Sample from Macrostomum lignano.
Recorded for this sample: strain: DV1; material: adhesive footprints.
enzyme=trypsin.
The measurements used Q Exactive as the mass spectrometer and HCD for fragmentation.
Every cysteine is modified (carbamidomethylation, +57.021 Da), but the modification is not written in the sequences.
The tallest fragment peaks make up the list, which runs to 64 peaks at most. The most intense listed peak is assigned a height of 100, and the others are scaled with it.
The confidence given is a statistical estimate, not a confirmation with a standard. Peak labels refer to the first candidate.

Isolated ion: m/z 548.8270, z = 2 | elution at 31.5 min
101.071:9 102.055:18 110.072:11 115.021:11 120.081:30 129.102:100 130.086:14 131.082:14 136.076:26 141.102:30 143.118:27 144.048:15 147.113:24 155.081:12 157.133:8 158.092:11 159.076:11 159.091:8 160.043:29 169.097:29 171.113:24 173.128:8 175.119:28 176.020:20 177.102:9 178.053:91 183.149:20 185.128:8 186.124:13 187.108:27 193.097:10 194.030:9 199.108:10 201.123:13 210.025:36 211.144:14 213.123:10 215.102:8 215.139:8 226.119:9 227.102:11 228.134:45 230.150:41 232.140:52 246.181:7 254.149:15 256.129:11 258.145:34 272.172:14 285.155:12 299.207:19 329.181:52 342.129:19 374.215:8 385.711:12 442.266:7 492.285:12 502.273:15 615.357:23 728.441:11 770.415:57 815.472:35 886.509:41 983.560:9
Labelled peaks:
m/z 175.119: y1+ +R
m/z 374.215: y3+ +AQ
m/z 502.273: y4+ +Q
m/z 615.357: y5+ +L
m/z 728.441: y6+ +L
m/z 815.472: y7+ +S
m/z 886.509: y8+ +A
m/z 983.560: y9+ +P
m/z 492.285: y9++
m/z 211.144: b2+ +LP
m/z 158.092: y1-NH3+
m/z 183.149: a2+
m/z 101.071: immonium Q
Peptide call: LPASLLQAQR
Match confidence: confident
Modified residues: none | Formula: C48H85N15O14 | Monoisotopic mass: 1095.6400 Da | Precursor mass error: -0.5 ppm | Backbone bonds with an ion: 8 of 9 | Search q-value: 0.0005 | Neutral mass: 1095.639 Da | Order taken from the database: A8-Q9